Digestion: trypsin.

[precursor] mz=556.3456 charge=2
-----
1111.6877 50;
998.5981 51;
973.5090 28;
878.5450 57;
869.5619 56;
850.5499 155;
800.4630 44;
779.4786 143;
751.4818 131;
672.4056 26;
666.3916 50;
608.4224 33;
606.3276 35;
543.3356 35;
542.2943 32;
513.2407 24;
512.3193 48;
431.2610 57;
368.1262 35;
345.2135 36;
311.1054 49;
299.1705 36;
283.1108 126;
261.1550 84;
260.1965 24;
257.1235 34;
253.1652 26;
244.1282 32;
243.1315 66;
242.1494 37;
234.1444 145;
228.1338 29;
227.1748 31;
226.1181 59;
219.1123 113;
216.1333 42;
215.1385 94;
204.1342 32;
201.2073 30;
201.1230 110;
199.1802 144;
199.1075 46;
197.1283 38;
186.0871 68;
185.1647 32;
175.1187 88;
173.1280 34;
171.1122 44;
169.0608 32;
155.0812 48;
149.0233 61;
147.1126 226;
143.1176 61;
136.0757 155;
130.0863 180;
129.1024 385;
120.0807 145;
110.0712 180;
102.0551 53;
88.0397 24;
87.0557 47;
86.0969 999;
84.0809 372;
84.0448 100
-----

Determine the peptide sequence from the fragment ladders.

Taking the precursor at m/z 556.3456 with its charge of 2+, we get a neutral mass of 1110.677 Da.

In the y series, reading runs from the C-terminus and begins at water plus a proton (19.018):
y1 147.1126: +128.0948 = K
y2 234.1444: +87.0318 = S
y ion 869.5619: +635.4175 = unidentified residues
y ion 998.5981: +129.0362 = E
Beyond the last y ion, up to the whole peptide (MH+): 113.09 = L/I

b fragments, read from the N-terminus, starting with one proton (1.007):
b2 243.1315: +242.1242 = a gap that fits E + L/I, or K + N (order open)
b4 512.3193: +269.1878 = a gap that fits L/I + R (order open)
b6 666.3916: +154.0723 = a gap that fits G + P (order open)
b7 779.4786: +113.0870 = L/I
b8 878.5450: +99.0664 = V
MH+ less water exceeds the last b ion by 215.13, corresponding to a gap that fits K + S (order open)

These singly charged ions give only part of the sequence: LE{269.1878}{154.0723}LVSK. Mass does not tell L from I, so L stands for either.

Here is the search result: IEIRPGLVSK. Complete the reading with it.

Gap 269.1878 -> IR (269.185)
Gap 154.0723 -> PG (154.074)
Whole peptide: calculated 1110.676 Da, measured 1110.677.

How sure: firm, 99%
Annotation:
| m/z | ion |
|---|---|
| 84.0448 | immonium E-H2O |
| 84.0809 | immonium K-NH3 |
| 86.0969 | immonium L/I |
| 102.0551 | immonium E |
| 129.1024 | y1-H2O |
| 130.0863 | y1-NH3 |
| 147.1126 | y1 |
| 215.1385 | a2 |
| 216.1333 | y2-H2O |
| 234.1444 | y2 |
| 243.1315 | b2 |
| 431.2610 | b8-NH3²⁺ |
| 512.3193 | b4 |
| 666.3916 | b6 |
| 751.4818 | a7 |
| 779.4786 | b7 |
| 850.5499 | a8 |
| 869.5619 | y8 |
| 878.5450 | b8 |
| 998.5981 | y9 |
| 1111.6877 | precursor |